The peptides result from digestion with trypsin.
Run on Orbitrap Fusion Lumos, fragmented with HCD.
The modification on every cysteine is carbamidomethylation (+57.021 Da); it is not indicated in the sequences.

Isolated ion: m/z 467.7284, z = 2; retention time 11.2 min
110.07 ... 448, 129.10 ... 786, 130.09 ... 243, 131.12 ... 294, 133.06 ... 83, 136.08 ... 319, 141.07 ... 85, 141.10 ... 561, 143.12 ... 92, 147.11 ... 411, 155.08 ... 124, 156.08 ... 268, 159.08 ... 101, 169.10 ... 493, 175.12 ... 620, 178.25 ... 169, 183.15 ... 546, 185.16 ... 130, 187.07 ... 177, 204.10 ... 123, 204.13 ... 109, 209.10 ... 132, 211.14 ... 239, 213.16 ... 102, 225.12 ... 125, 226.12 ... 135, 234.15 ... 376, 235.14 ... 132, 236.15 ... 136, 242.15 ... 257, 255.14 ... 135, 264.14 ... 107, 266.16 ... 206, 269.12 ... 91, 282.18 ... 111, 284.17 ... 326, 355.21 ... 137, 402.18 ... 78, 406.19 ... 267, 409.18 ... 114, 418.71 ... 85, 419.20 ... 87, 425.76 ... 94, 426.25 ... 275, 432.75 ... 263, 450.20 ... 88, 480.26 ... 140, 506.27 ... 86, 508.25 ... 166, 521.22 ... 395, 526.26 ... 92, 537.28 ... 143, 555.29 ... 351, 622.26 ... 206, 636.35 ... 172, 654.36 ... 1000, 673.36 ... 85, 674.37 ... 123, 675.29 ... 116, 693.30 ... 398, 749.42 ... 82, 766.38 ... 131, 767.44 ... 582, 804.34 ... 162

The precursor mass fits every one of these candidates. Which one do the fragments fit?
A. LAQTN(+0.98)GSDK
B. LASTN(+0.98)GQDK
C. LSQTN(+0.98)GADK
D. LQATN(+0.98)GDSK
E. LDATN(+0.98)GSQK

Final answer: D, LQATN(+0.98)GDSK. Matched b and y fragment ions: 4 for A, 1 for B, 1 for C, 6 for D and 1 for E.

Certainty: 0.99
Identified fragments: y1-18 (129.10), y1-17 (130.09), y1 (147.11), b2-17 (225.12), y2 (234.15), b2 (242.15), y8-18^2 (402.18), y4 (406.19), y5 (521.22), y7-18 (675.29), y7 (693.30), y8-17 (804.34)